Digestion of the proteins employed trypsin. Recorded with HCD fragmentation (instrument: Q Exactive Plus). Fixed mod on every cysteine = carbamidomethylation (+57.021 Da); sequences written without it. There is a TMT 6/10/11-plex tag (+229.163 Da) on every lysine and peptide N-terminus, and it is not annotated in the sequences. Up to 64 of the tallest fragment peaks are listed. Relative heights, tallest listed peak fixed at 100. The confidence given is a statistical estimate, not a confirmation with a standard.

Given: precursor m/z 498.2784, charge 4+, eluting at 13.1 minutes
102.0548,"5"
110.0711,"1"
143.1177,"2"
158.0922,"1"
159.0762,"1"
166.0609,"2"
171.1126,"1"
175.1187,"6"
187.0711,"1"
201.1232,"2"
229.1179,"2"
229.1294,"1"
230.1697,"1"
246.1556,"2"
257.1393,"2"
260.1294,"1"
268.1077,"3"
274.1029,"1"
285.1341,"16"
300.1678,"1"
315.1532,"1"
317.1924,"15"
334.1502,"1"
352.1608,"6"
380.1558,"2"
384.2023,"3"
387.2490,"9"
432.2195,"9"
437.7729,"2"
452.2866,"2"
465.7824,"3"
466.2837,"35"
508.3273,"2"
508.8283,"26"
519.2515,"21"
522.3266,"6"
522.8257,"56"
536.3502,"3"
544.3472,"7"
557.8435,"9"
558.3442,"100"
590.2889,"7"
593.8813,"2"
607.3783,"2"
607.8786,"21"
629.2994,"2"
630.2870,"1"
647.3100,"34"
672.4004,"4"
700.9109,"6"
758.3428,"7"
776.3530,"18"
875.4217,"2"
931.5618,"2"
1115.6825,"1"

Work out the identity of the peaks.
{"immonium E": 102.0548, "GI-CO internal": 143.1177, "y1-NH3": 158.0922, "TG internal": 159.0762, "GI internal": 171.1126, "y1": 175.1187, "AD internal": 187.0711, "VE-CO internal": 201.1232, "VE internal": 229.1179, "y2-NH3": 229.1294, "intact tag": 230.1697, "y2": 246.1556, "y5²⁺": 260.1294, "DTG internal": 274.1029, "y3-NH3": 300.1678, "y7-H2O²⁺": 315.1532, "y3": 317.1924, "b3²⁺": 387.2490, "y4": 432.2195, "b4²⁺": 437.7729, "b5²⁺": 466.2837, "y5": 519.2515, "b6²⁺": 522.8257, "b7²⁺": 558.3442, "y6": 590.2889, "b8²⁺": 607.8786, "y7-H2O": 629.2994, "y7-NH3": 630.2870, "y7": 647.3100, "b9²⁺": 672.4004, "b10²⁺": 700.9109, "y8-H2O": 758.3428, "y8": 776.3530, "y9": 875.4217, "b5": 931.5618, "b7": 1115.6825}

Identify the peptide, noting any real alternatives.
1. KADTGIAVEGASDAAR - confident

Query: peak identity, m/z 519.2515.
m/z 519.2515 is assigned as y5, that is, the last 5 residues (SDAAR), charge 1+.